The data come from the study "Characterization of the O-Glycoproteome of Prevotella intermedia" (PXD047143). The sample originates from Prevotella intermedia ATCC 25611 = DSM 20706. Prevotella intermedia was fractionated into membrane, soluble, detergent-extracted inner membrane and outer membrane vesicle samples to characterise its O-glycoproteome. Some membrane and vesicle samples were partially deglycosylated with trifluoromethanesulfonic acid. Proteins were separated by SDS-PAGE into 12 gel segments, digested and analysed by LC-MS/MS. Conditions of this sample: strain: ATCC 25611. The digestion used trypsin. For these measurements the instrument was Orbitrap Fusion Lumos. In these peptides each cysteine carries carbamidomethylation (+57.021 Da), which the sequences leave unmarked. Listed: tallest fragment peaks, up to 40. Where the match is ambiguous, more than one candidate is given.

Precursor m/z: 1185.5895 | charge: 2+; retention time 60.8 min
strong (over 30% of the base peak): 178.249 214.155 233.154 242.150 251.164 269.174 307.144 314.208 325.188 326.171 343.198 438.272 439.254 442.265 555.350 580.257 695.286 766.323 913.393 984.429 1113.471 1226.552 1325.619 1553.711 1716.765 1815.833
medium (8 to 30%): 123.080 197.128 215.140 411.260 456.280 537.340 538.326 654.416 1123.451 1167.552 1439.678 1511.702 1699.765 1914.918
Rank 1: QITLVVYNNVLEAFADCICK (0.99)
Explained intensity: 80%
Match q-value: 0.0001
Neutral mass: 2369.164 Da
Fragment annotation:
1226.552 y10
984.429 y8
766.323 y6
438.272 b4-H2O
307.144 y2
1716.765 y14
913.393 y7
242.150 b2
325.188 b3-H2O
214.155 a2
439.254 b4-NH3
1113.471 y9
1815.833 y15
580.257 y4
695.286 y5
343.198 b3
1553.711 y13
314.208 internal TLV
326.171 b3-NH3
555.350 b5
1325.619 y11
538.326 b5-NH3
215.140 internal IT
1439.678 y12
456.280 b4
537.340 b5-H2O
1914.918 y16
197.128 internal IT-H2O
1699.765 y14-NH3
654.416 b6